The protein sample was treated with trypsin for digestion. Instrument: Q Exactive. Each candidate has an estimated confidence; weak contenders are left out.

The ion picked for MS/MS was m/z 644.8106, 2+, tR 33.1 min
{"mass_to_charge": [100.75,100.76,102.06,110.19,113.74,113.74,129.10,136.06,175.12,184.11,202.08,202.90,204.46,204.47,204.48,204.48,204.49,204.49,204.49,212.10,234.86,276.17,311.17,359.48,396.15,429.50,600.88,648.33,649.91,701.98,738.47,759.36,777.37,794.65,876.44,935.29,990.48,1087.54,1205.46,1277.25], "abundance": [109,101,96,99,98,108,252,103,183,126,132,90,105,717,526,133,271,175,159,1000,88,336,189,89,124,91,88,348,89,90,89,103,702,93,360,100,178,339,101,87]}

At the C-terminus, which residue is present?
That is arginine (R).

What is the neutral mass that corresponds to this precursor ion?
Evaluating 2 × (m/z − 1.00728) gives 1287.607 Da.

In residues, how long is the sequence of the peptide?
It has 12 residues.

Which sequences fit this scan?
SNPNVEGSVETR, probability 99%

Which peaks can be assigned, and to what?
777.37	y7
876.44	y8
648.33	y6
1087.54	y10
276.17	y2
311.17	int(PNV)
175.12	y1
990.48	y9
202.08	b2
396.15	b4-NH3
759.36	y7-H2O
102.06	immonium E

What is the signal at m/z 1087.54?
m/z 1087.54 is labelled y10, which refers to the last 10 residues (PNVEGSVETR), charge 1+.

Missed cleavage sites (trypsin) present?
No missed cleavages.

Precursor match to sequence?
Against the calculated m/z of 644.8100, the error is +0.9 ppm.

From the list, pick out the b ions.
b2.